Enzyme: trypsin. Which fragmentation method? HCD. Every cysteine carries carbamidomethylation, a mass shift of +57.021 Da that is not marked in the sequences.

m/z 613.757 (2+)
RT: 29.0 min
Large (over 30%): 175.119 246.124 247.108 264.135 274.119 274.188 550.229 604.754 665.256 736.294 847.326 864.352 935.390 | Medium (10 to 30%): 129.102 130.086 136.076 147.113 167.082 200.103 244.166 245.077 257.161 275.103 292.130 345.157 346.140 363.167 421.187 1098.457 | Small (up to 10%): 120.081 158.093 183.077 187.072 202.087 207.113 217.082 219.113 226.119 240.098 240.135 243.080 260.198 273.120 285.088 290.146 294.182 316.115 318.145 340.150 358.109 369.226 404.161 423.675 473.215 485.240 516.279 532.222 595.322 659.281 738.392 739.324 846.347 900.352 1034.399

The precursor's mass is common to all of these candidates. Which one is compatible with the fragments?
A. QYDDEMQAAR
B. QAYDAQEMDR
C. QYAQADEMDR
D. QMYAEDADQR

C; QYAQADEMDR. Per candidate, the matched b and y ions number 4 for A, 8 for B, 11 for C and 2 for D.

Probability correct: 99%
Explained peaks:
136.08: imm(Y)
158.09: y1-17
175.12: y1
187.07: int(AD)
200.10: int(AQ)
217.08: int(DE-28)
245.08: int(DE)
264.14: a2
273.12: y2-17
274.12: b2-18
275.10: b2-17
290.15: y2
292.13: b2
316.12: int(ADE)
345.16: b3-18
346.14: b3-17
363.17: b3
404.16: y3-17
421.19: y3
423.68: y7-18(2+)
473.22: b4-18
532.22: y4-18
550.23: y4
604.75: prec-18(2+)
659.28: b6-18
665.26: y5
736.29: y6
846.35: y7-18
847.33: y7-17
864.35: y7
935.39: y8
1034.40: b9-18
1098.46: y9